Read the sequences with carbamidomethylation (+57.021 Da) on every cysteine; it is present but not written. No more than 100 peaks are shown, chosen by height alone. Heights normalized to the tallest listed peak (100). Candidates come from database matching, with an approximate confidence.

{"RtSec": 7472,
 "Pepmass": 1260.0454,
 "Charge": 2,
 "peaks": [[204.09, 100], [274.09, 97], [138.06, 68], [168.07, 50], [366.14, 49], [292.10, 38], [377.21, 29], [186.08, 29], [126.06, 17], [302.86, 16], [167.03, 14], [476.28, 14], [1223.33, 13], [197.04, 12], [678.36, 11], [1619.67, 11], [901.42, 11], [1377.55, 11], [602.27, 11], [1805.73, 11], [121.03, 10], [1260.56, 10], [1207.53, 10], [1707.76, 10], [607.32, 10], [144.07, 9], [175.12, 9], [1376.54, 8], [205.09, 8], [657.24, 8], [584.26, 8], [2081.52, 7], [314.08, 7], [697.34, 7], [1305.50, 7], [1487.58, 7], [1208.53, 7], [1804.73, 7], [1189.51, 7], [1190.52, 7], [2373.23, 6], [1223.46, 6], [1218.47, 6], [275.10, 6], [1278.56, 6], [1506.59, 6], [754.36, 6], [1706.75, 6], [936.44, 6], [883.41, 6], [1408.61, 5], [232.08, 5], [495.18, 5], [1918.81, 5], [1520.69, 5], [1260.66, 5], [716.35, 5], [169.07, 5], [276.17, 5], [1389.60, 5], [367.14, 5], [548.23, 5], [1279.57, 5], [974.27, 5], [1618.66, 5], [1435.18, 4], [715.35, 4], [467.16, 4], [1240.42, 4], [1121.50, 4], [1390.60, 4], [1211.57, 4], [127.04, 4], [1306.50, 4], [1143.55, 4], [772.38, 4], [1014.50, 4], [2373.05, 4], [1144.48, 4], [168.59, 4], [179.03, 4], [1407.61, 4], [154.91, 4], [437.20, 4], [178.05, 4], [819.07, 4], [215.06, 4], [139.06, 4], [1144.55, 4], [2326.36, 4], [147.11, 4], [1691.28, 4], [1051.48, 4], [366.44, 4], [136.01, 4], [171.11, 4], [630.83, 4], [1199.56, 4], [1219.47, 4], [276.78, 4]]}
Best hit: ELTEELGELEASS(ph)DEEAMVTTR [0.95]
Elemental formula: C99H164N25O47PS; Precursor error: +3.7 ppm; Bonds covered: 16 of 21; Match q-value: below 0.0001; Protein's organism: Homo sapiens; Measured neutral mass: 2518.076 Da; Residues the ladder does not order: E1-E5
Ions assigned: 175.12 y1; 276.17 y2; 377.21 y3; 476.28 y4; 584.26 b5-H2O; 602.27 b5; 607.32 y5; 678.36 y6; 697.34 b6-H2O; 715.35 b6; 754.36 b7-H2O; 772.38 b7; 883.41 b8-H2O; 901.42 b8; 936.44 y8; 1014.50 b9; 1051.48 y9; 1143.55 b10; 1144.55 b10 isotope; 1207.53 y11-H3PO4; 1208.53 y11-H3PO4 isotope; 1218.47 y10; 1219.47 y10 isotope; 1278.56 y12-H3PO4; 1279.57 y12-H3PO4 isotope; 1305.50 y11; 1306.50 y11 isotope; 1376.54 y12; 1377.55 y12 isotope; 1407.61 y13-H3PO4; 1408.61 y13-H3PO4 isotope; 1487.58 y13-H2O; 1520.69 y14-H3PO4; 1618.66 y14; 1706.75 y16-H3PO4; 1707.76 y16-H3PO4 isotope; 1804.73 y16; 1805.73 y16 isotope

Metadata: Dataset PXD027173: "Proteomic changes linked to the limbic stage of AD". The sample under study is from Homo sapiens. Recorded for this sample: material: brain tissue, entorhinal cortex; clinical group: Alzheimer's disease (Braak stage III-IV); extract: Fe(III)-IMAC phosphopeptide enrichment. Peptides were generated by digestion with trypsin. Instrument: Q Exactive HF; fragmentation: HCD.